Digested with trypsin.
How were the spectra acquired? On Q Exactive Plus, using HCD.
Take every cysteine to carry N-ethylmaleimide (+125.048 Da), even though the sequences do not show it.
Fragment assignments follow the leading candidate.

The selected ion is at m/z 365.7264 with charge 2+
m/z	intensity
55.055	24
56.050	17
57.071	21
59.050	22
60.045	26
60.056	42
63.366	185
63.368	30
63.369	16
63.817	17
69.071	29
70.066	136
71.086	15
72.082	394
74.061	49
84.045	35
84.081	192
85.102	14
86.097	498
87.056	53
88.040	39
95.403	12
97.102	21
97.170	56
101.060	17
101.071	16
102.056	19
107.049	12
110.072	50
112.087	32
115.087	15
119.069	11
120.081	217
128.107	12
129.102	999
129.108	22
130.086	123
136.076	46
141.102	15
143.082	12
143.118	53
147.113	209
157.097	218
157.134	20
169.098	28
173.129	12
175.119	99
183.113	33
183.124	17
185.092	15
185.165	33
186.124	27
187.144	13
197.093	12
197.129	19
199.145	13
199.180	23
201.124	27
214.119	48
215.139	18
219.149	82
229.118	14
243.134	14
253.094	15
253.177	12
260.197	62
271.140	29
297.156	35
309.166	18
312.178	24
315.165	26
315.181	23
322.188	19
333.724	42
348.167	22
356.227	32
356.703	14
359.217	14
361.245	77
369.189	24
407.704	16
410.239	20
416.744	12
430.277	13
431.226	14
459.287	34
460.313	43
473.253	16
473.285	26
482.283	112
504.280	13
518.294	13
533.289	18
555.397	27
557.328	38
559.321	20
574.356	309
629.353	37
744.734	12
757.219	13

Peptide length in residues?
It contains 7 residues.

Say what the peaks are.
147.113 y1 +K
260.197 y2 +L
361.245 y3 +T
460.313 y4 +V
574.356 y5 +N
157.097 b2 +GV
271.140 b3 +N
130.086 y1-17
557.328 y5-17
129.102 a2
173.129 internal-VT-28
183.113 internal-VT-18
186.124 internal-VN-28
187.144 internal-TL-28
197.129 internal-TL-18
201.124 internal-VT
214.119 internal-VN
215.139 internal-TL
297.156 internal-NVT-18
315.165 internal-NVT
72.082 V immonium
74.061 T immonium
84.081 K-17 immonium
86.097 L/I immonium
87.056 N immonium

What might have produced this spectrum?
GVNVTLK (fairly confident, 95%)

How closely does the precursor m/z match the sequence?
We calculate m/z 365.7265, so the error is -0.3 ppm.

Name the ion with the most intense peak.
It is a2 at m/z 129.102: the first 2 residues (GV), charge 1+, minus CO.

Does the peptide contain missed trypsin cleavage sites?
No.